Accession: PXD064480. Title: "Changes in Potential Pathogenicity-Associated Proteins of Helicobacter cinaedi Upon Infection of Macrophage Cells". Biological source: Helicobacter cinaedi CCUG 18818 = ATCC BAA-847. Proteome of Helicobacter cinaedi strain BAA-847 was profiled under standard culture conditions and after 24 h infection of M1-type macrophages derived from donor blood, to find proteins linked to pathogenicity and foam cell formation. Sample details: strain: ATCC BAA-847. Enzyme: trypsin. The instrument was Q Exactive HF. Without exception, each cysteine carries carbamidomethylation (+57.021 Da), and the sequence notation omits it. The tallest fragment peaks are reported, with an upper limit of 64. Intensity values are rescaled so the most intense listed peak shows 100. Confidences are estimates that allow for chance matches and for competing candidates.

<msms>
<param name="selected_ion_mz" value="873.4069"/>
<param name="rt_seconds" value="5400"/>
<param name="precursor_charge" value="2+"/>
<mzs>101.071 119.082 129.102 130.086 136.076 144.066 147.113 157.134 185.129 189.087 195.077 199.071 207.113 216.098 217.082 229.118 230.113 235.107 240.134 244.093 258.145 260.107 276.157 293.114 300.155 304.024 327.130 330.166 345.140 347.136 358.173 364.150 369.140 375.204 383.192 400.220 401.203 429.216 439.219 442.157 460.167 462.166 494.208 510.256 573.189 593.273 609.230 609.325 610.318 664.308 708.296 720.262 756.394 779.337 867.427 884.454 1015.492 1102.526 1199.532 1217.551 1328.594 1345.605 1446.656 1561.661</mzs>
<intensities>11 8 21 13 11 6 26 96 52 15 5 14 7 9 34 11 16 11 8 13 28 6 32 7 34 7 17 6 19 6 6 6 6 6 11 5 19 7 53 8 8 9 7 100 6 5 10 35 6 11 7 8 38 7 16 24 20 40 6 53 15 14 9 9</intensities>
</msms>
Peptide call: ALDTQDSMQFVAYEK, 0.99
Modified residues: none
Elemental formula: C76H116N18O27S
Theoretical neutral mass: 1744.7978 Da
Error: +0.8 ppm
Bonds covered: 13 of 14
Neutral mass: 1744.799 Da
Peak assignments:
- 147.11: y1
- 276.16: y2
- 439.22: y3
- 510.26: y4
- 609.33: y5
- 756.39: y6
- 884.45: y7
- 1015.49: y8
- 1102.53: y9
- 1217.55: y10
- 1345.61: y11
- 1446.66: y12
- 185.13: b2
- 300.16: b3
- 401.20: b4
- 129.10: y1-H2O
- 130.09: y1-NH3
- 258.15: y2-H2O
- 867.43: y7-NH3
- 1199.53: y10-H2O
- 1328.59: y11-NH3
- 664.31: y11-H2O(2+)
- 383.19: b4-H2O
- 157.13: a2
- 189.09: DT-CO internal
- 199.07: DT-H2O internal
- 207.11: AY-CO internal
- 216.10: QD-CO internal
- 217.08: DT internal
- 229.12: LD internal
- 230.11: TQ internal
- 235.11: AY internal
- 244.09: QD internal
- 260.11: MQ internal
- 293.11: YE internal
- 327.13: DTQ-H2O internal
- 330.17: LDT internal
- 345.14: DTQ internal
- 347.14: SMQ internal
- 364.15: AYE internal
- 375.20: QFV internal
- 460.17: DTQD internal
- 462.17: QDSM internal
- 494.21: SMQF internal
- 101.07: imm. Q
- 136.08: imm. Y